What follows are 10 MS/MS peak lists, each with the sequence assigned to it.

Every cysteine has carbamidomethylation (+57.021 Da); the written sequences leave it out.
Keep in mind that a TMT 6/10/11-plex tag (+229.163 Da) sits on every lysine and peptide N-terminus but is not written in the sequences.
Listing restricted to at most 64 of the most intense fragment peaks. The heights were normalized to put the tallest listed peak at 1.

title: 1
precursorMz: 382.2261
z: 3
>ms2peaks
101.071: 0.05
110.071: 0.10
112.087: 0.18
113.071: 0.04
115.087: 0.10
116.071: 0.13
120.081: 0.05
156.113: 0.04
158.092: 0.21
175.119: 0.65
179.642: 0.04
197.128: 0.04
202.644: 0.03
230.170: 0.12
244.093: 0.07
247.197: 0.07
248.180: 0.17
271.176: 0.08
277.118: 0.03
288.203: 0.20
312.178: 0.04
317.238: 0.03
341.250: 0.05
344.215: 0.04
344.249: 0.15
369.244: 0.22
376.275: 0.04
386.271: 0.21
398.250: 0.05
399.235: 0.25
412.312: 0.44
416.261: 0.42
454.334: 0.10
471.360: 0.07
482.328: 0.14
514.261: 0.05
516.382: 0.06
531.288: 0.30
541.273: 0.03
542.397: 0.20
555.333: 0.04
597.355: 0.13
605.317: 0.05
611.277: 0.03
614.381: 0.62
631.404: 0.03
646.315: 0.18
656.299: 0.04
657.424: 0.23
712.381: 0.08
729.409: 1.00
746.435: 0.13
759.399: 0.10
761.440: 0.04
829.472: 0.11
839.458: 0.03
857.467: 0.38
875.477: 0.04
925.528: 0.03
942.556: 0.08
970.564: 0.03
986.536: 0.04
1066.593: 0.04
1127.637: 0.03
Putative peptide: RIDDQLR
Estimated confidence: confident
Explained peaks: y1 = 175.119, y2 = 288.203, y3 = 416.261, y4 = 531.288, y5 = 646.315, y6 = 759.399, b1 = 386.271, b3 = 614.381, b4 = 729.409, b5 = 857.467, y1-NH3 = 158.092, y2-NH3 = 271.176, y3-H2O = 398.250, y3-NH3 = 399.235, y4-NH3 = 514.261, b2-NH3 = 482.328, b3-NH3 = 597.355, b4-NH3 = 712.381, b5-H2O = 839.458, a2 = 471.360, a5 = 829.472, int DQ = 244.093, immonium Q = 101.071, immonium R-NH3 = 112.087, whole tag = 230.170

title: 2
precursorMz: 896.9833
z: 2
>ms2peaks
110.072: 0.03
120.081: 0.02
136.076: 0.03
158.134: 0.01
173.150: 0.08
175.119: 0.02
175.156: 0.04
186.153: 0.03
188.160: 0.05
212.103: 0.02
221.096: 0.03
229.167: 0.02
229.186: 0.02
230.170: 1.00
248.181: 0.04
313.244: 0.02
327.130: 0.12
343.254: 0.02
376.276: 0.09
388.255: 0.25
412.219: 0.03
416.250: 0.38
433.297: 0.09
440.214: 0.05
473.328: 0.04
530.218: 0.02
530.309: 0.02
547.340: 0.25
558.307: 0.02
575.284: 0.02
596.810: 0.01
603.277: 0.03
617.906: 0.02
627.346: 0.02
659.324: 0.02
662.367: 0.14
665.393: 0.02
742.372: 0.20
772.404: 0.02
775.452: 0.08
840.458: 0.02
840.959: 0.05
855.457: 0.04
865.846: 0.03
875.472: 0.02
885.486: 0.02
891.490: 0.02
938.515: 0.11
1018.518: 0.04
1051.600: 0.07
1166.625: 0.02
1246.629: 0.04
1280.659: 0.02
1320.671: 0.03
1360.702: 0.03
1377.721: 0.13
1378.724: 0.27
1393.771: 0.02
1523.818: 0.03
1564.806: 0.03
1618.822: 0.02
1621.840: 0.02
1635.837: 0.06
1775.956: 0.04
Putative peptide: WPNDIYIDNGK
Estimated confidence: confident
Explained peaks: y1 = 376.276, y2 = 433.297, y3 = 547.340, y4 = 662.367, y5 = 775.452, y6 = 938.515, y7 = 1051.600, y8 = 1166.625, y9 = 1280.659, y10 = 1377.721, b1 = 416.250, b3 = 627.346, b4 = 742.372, b5 = 855.457, b6 = 1018.518, b8 = 1246.629, y3-NH3 = 530.309, y10-NH3 = 1360.702, a1 = 388.255, int PN = 212.103, int PND = 327.130, int PNDI = 440.214, int PNDIY = 603.277, immonium Y = 136.076, whole tag = 230.170

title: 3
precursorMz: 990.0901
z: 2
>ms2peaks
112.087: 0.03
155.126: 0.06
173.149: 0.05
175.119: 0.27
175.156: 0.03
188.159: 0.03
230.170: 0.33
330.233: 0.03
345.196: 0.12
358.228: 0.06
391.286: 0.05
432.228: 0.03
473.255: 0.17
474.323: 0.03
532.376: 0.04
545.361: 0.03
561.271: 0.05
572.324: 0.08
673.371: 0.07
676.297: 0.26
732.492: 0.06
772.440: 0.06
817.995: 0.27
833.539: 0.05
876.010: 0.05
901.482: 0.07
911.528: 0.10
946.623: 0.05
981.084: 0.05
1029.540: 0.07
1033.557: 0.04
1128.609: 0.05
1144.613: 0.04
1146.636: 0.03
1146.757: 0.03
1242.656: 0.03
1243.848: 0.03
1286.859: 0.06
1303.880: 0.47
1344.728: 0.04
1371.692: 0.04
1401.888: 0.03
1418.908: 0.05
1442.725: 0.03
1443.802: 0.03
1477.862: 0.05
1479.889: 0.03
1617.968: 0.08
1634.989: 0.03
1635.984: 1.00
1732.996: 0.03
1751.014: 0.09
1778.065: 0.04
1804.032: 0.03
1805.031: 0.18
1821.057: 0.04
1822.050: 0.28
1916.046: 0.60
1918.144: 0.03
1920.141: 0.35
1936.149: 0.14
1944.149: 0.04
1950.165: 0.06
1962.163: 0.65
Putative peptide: DSEDKLTSIKR
Estimated confidence: confident
Explained peaks: y1 = 175.119, y2 = 532.376, y4 = 732.492, y5 = 833.539, y6 = 946.623, y7 = 1303.880, y8 = 1418.908, y10 = 1634.989, y10²⁺ = 817.995, b1 = 345.196, b2 = 432.228, b3 = 561.271, b4 = 676.297, b5 = 1033.557, b6 = 1146.636, y7-NH3 = 1286.859, y8-NH3 = 1401.888, y10-NH3 = 1617.968, precursor-H2O²⁺ = 981.084, immonium R-NH3 = 112.087, whole tag = 230.170

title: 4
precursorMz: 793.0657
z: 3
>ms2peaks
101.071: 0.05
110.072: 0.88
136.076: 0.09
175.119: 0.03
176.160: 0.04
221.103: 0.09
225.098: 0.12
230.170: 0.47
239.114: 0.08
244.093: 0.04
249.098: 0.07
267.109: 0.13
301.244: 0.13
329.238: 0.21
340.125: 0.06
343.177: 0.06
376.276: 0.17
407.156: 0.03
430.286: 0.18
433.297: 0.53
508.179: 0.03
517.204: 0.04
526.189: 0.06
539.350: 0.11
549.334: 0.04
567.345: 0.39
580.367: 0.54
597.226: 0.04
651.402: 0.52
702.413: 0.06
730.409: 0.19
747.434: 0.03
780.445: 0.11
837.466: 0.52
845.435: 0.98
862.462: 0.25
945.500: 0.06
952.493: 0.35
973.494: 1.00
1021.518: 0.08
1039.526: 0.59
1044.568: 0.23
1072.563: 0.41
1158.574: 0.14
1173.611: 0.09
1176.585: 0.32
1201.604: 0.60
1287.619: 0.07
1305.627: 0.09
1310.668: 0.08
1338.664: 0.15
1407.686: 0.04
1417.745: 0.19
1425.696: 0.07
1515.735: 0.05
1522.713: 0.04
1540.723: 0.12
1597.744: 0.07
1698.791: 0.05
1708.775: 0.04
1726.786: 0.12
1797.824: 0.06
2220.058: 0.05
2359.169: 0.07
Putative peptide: VTHYDQVEHSDGEAFGK
Estimated confidence: confident
Explained peaks: y1 = 376.276, y2 = 433.297, y3 = 580.367, y4 = 651.402, y5 = 780.445, y6 = 837.466, y7 = 952.493, y8 = 1039.526, y9 = 1176.585, y10 = 1305.627, b1 = 329.238, b2 = 430.286, b3 = 567.345, b4 = 730.409, b5 = 845.435, b6 = 973.494, b7 = 1072.563, b8 = 1201.604, b9 = 1338.664, b10 = 1425.696, b11 = 1540.723, b12 = 1597.744, b13 = 1726.786, b14 = 1797.824, y8-H2O = 1021.518, y9-H2O = 1158.574, y10-H2O = 1287.619, y12-NH3 = 1515.735, b3-H2O = 549.334, b10-H2O = 1407.686, b11-H2O = 1522.713, b13-H2O = 1708.775, a1 = 301.244, a3 = 539.350, a4 = 702.413, a6 = 945.500, a7 = 1044.568, a8 = 1173.611, a9 = 1310.668, a13 = 1698.791, int TH-H2O = 221.103, int HS = 225.098, int TH = 239.114, int DQ = 244.093, int EH-H2O = 249.098, int EH = 267.109, int HSD = 340.125, int YDQ = 407.156, int THYD = 517.204, immonium Q = 101.071, immonium H = 110.072, immonium Y = 136.076, whole tag = 230.170

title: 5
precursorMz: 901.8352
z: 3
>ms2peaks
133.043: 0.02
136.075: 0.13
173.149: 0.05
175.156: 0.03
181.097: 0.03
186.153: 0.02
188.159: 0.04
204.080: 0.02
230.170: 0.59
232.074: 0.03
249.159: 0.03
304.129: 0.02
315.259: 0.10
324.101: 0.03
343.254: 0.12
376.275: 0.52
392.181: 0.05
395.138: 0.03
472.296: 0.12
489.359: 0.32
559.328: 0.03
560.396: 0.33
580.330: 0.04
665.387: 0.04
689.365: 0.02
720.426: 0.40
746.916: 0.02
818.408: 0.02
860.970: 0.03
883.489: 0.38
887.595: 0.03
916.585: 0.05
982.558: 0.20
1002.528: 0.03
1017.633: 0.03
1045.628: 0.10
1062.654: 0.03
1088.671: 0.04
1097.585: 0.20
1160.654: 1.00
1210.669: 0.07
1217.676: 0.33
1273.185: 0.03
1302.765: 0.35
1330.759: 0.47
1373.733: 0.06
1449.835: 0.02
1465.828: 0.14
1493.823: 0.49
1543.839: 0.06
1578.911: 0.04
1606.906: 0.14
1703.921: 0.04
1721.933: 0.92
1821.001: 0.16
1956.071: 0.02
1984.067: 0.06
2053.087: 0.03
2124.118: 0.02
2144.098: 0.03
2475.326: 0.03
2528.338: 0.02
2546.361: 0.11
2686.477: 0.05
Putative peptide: IESKEDGIYIDVYCALK
Estimated confidence: confident
Explained peaks: y1 = 376.275, y2 = 489.359, y3 = 560.396, y4 = 720.426, y5 = 883.489, y6 = 982.558, y7 = 1097.585, y8 = 1210.669, y9 = 1373.733, y11 = 1543.839, b1 = 343.254, b2 = 472.296, b3 = 559.328, b4 = 916.585, b5 = 1045.628, b6 = 1160.654, b7 = 1217.676, b8 = 1330.759, b9 = 1493.823, b10 = 1606.906, b11 = 1721.933, b12 = 1821.001, b13 = 1984.067, b14 = 2144.098, b11-H2O = 1703.921, a1 = 315.259, a5 = 1017.633, a8 = 1302.765, a9 = 1465.828, a10 = 1578.911, a13 = 1956.071, int CA-CO = 204.080, int CA = 232.074, int YC = 324.101, int YID = 392.181, int YCA = 395.138, int SKED = 689.365, immonium C(cam) = 133.043, immonium Y = 136.075, whole tag = 230.170

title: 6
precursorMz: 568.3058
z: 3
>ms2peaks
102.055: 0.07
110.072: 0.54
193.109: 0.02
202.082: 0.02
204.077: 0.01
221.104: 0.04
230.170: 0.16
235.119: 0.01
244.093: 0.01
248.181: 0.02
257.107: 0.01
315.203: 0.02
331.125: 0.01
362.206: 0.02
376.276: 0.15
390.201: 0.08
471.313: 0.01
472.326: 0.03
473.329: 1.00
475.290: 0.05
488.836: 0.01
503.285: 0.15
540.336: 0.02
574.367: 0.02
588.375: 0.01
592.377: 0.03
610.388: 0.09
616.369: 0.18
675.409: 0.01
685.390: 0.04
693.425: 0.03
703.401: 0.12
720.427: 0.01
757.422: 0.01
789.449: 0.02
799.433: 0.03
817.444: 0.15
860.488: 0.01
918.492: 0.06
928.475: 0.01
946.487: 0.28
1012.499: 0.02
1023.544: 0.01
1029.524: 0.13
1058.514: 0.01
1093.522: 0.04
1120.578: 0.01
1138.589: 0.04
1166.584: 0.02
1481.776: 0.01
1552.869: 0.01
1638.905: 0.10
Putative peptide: CILSNEM[Oxidation]HPK
Estimated confidence: confident
Explained peaks: y1 = 376.276, y2 = 473.329, y3 = 610.388, y4 = 757.422, b1 = 390.201, b2 = 503.285, b3 = 616.369, b4 = 703.401, b5 = 817.444, b6 = 946.487, b7 = 1093.522, y3-H2O = 592.377, y4-CH4SO = 693.425, y7-CH4SO = 1023.544, b4-H2O = 685.390, b5-H2O = 799.433, b6-H2O = 928.475, b7-CH4SO = 1029.524, b8-CH4SO = 1166.584, a1 = 362.206, a2 = 475.290, a3 = 588.375, a4 = 675.409, a5 = 789.449, a6 = 918.492, int SN = 202.082, int HP = 235.119, int NE = 244.093, int SNE = 331.125, immonium E = 102.055, immonium H = 110.072, whole tag = 230.170

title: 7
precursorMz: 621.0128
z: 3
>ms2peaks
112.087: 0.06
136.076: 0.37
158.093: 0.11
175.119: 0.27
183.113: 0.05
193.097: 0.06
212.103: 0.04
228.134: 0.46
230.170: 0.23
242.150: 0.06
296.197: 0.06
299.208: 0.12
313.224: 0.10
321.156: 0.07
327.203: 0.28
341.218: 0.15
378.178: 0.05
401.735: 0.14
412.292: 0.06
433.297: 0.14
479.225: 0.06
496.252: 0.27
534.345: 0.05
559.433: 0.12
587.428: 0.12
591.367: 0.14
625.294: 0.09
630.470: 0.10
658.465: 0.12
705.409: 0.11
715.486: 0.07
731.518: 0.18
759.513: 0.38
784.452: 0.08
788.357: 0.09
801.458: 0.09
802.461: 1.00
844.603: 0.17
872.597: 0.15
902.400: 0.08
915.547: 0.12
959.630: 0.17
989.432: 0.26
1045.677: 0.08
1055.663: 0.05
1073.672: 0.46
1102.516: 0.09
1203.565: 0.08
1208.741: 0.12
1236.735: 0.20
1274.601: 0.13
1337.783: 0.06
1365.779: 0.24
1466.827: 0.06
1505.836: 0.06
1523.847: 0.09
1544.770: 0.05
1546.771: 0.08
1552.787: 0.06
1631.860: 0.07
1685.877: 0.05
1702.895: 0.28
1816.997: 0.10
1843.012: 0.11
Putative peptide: KATISNYETGYR
Estimated confidence: confident
Explained peaks: y1 = 175.119, y4 = 496.252, y5 = 625.294, y6 = 788.357, y7 = 902.400, y8 = 989.432, y9 = 1102.516, y10 = 1203.565, y11 = 1274.601, b1 = 587.428, b2 = 658.465, b3 = 759.513, b4 = 872.597, b5 = 959.630, b6 = 1073.672, b7 = 1236.735, b8 = 1365.779, b9 = 1466.827, b10 = 1523.847, y1-NH3 = 158.093, y2-NH3 = 321.156, y3-NH3 = 378.178, y4-NH3 = 479.225, b6-H2O = 1055.663, b10-H2O = 1505.836, a1 = 559.433, a2 = 630.470, a3 = 731.518, a4 = 844.603, a6 = 1045.677, a7 = 1208.741, a8 = 1337.783, immonium R-NH3 = 112.087, immonium Y = 136.076, whole tag = 230.170

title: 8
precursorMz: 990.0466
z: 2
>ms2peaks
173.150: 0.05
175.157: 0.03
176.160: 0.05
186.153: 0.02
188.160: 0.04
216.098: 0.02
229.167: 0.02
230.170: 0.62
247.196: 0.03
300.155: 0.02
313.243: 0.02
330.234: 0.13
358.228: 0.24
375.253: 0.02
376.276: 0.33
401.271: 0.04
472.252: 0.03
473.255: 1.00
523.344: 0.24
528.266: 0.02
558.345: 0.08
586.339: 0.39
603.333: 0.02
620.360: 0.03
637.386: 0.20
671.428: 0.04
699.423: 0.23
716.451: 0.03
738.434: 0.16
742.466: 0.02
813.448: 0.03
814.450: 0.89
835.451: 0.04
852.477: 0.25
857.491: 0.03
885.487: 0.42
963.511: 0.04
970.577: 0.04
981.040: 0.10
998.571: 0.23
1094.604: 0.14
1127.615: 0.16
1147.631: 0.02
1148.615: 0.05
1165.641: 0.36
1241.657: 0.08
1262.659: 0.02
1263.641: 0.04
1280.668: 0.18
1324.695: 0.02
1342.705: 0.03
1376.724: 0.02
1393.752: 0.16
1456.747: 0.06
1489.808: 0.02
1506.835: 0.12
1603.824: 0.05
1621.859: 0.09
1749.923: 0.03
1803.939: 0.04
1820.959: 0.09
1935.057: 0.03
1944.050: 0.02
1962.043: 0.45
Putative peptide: QDILDAIENTNFK
Estimated confidence: confident
Explained peaks: y1 = 376.276, y2 = 523.344, y3 = 637.386, y4 = 738.434, y5 = 852.477, y7 = 1094.604, y8 = 1165.641, y9 = 1280.668, y10 = 1393.752, y11 = 1506.835, y12 = 1621.859, b1 = 358.228, b2 = 473.255, b3 = 586.339, b4 = 699.423, b5 = 814.450, b6 = 885.487, b7 = 998.571, b8 = 1127.615, b9 = 1241.657, b10 = 1342.705, b11 = 1456.747, b12 = 1603.824, y3-NH3 = 620.360, y5-NH3 = 835.451, y6-H2O = 963.511, y8-H2O = 1147.631, y8-NH3 = 1148.615, y9-H2O = 1262.659, y9-NH3 = 1263.641, y10-NH3 = 1376.724, y11-NH3 = 1489.808, b10-H2O = 1324.695, a1 = 330.234, a3 = 558.345, a4 = 671.428, a6 = 857.491, a7 = 970.577, precursor-H2O²⁺ = 981.040, int NT = 216.098, int LDA = 300.155, whole tag = 230.170

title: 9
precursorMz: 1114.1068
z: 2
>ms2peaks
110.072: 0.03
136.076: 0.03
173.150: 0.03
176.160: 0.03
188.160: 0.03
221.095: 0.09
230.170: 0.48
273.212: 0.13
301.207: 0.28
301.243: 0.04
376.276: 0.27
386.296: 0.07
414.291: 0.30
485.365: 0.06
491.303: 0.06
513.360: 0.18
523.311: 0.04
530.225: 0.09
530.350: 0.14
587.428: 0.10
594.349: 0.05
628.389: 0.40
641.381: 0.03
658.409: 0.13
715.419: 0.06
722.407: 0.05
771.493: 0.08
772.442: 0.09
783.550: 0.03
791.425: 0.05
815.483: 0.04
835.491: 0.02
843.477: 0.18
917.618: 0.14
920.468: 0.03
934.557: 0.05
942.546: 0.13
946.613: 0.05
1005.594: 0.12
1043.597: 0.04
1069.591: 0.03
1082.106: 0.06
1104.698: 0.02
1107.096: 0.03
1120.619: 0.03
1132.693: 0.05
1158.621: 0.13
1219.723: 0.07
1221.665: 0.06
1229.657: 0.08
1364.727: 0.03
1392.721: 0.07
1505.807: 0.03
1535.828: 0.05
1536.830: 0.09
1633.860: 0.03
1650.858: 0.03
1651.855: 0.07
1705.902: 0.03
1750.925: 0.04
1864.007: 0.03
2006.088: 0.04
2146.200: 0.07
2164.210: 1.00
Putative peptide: ALVDSGAVTDAYIQAM[Oxidation]K
Estimated confidence: confident
Explained peaks: y1 = 376.276, y2 = 523.311, y3 = 594.349, y4 = 722.407, y5 = 835.491, y7 = 1069.591, b1 = 301.207, b2 = 414.291, b3 = 513.360, b4 = 628.389, b5 = 715.419, b6 = 772.442, b7 = 843.477, b8 = 942.546, b9 = 1043.597, b10 = 1158.621, b11 = 1229.657, b12 = 1392.721, b13 = 1505.807, b14 = 1633.860, y3-CH4SO = 530.350, y4-CH4SO = 658.409, y5-CH4SO = 771.493, y6-CH4SO = 934.557, y7-CH4SO = 1005.594, y8-CH4SO = 1120.619, y9-CH4SO = 1221.665, y13-CH4SO = 1535.828, y14-CH4SO = 1650.858, a1 = 273.212, a2 = 386.296, a3 = 485.365, a7 = 815.483, a12 = 1364.727, precursor-CH4SO²⁺ = 1082.106, immonium Y = 136.076, whole tag = 230.170

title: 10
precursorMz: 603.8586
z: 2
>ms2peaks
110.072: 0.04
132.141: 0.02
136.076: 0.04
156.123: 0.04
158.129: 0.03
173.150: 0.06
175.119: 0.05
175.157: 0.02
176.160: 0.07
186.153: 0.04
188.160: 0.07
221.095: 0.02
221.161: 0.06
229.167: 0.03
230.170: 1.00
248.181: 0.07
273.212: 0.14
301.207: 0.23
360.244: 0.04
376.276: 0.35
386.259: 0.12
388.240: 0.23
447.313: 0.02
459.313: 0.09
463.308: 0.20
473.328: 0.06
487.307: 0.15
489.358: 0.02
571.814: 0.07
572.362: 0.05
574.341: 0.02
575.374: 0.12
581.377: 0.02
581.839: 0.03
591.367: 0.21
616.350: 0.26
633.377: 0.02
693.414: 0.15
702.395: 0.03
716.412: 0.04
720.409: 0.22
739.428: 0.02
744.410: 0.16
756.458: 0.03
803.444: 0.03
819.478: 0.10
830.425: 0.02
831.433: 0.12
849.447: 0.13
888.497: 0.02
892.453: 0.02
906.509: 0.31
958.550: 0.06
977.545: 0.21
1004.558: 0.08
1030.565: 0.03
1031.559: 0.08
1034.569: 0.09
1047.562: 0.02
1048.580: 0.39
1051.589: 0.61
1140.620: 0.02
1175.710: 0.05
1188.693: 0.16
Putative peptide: ASVEQSK
Estimated confidence: confident
Explained peaks: y1 = 376.276, y2 = 463.308, y3 = 591.367, y4 = 720.409, y5 = 819.478, y6 = 906.509, b1 = 301.207, b2 = 388.240, b3 = 487.307, b4 = 616.350, b5 = 744.410, b6 = 831.433, y3-NH3 = 574.341, y4-H2O = 702.395, y6-H2O = 888.497, a1 = 273.212, a2 = 360.244, a3 = 459.313, a5 = 716.412, a6 = 803.444, whole tag = 230.170

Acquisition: The sample derives from Staphylococcus aureus. The sample was digested using trypsin. The experiment used Q Exactive as its mass spectrometer.